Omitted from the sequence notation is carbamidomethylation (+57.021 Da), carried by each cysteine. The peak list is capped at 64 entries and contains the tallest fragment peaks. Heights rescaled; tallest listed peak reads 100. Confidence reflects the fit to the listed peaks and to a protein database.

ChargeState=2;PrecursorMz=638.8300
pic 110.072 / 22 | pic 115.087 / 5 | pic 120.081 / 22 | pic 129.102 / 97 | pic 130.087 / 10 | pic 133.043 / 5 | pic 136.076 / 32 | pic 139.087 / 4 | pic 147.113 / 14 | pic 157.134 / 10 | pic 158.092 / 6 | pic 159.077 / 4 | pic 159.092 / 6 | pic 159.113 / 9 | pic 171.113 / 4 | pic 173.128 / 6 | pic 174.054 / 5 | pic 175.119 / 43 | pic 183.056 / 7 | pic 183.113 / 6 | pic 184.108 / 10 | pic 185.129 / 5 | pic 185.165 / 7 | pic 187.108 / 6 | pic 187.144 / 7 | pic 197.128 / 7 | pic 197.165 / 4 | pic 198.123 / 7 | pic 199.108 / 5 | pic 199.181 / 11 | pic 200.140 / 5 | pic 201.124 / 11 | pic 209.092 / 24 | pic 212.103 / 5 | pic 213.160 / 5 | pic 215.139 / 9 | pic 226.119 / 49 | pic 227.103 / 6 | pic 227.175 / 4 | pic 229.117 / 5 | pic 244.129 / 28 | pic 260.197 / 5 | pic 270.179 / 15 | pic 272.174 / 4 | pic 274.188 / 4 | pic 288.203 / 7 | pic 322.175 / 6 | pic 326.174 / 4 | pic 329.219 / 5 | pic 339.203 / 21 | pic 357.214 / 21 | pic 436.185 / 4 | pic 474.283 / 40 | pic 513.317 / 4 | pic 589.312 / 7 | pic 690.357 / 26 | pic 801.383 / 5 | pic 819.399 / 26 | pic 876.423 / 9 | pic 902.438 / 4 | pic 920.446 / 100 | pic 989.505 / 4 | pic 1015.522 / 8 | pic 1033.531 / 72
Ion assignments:
  175.12 y1
  288.20 y2
  474.28 y3
  589.31 y4
  690.36 y5
  819.40 y6
  920.45 y7
  1033.53 y8
  244.13 b2
  357.21 b3
  158.09 y1-NH3
  801.38 y6-H2O
  902.44 y7-H2O
  1015.52 y8-H2O
  226.12 b2-H2O
  227.10 b2-NH3
  339.20 b3-H2O
  329.22 a3
  187.14 internal LT-CO
  197.13 internal LT-H2O
  215.14 internal LT
  159.09 Imm-W
Peptide matches:
#1 DKLTETDWLR (confidence 99%)
Mods: none
Chemical formula: C56H89N15O19
Theoretical neutral mass: 1275.6459 Da
Mass error: -0.4 ppm
Backbone bonds with an ion: 8 of 9
Source protein: Nuclear pore complex protein Nup98-Nup96 (LOC118280944, A0A9R0F2A6)
Position in protein: 1465-1474
Observed mass: 1275.645 Da
Order taken from the database: D1-K2

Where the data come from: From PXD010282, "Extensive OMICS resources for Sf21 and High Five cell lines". The study's record names Spodoptera frugiperda and Trichoplusia ni. Peptides were generated by digestion with trypsin. Fragment m/z values are singly charged equivalents where a charge could be assigned, and as recorded otherwise.